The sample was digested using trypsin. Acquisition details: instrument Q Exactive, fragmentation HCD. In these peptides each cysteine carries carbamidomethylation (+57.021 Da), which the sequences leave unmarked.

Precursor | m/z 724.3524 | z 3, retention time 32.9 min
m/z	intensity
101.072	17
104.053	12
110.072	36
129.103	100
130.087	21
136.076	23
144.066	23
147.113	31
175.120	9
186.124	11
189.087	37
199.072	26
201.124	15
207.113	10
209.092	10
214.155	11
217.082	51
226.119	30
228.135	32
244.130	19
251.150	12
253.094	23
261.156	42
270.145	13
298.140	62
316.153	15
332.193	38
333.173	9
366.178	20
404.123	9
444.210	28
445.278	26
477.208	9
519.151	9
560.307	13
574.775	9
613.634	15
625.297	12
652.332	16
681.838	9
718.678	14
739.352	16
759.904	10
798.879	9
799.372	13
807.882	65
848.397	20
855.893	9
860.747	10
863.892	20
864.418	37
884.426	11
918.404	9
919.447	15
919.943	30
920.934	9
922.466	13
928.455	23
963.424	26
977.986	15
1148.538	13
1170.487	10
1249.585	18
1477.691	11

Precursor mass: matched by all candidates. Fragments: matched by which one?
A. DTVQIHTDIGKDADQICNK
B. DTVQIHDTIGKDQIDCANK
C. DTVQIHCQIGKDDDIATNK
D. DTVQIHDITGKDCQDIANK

DTVQIHDITGKDCQDIANK, candidate D. Ion matches (b and y): 15 for A, 17 for B, 11 for C and 23 for D.

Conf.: 0.99
Peak assignments:
imm. Q	101.07
imm. H	110.07
y(1)-H2O	129.10
y(1)-NH3	130.09
y(1)	147.11
internal GK	186.12
a(2)	189.09
b(2)-H2O	199.07
internal TV	201.12
b(2)	217.08
internal VQ	228.14
y(2)-NH3	244.13
internal IH	251.15
internal HD	253.09
y(2)	261.16
b(3)-H2O	298.14
b(3)	316.15
y(3)	332.19
internal IHD	366.18
internal DCQ	404.12
b(4)	444.21
y(4)	445.28
internal DCQD	519.15
y(5)	560.31
y(10)++	574.78
y(11)++	625.30
y(17)+++	652.33
y(12)++	681.84
precursor-NH3+++	718.68
y(13)++	739.35
y(14)-H2O++	798.88
y(14)-NH3++	799.37
y(14)++	807.88
y(7)	848.40
b(15)++	863.89
y(15)++	864.42
y(16)-H2O++	919.45
y(16)-NH3++	919.94
b(8)	922.47
y(16)++	928.46
y(8)	963.42
y(17)++	977.99
y(10)	1148.54
y(11)	1249.59
y(13)	1477.69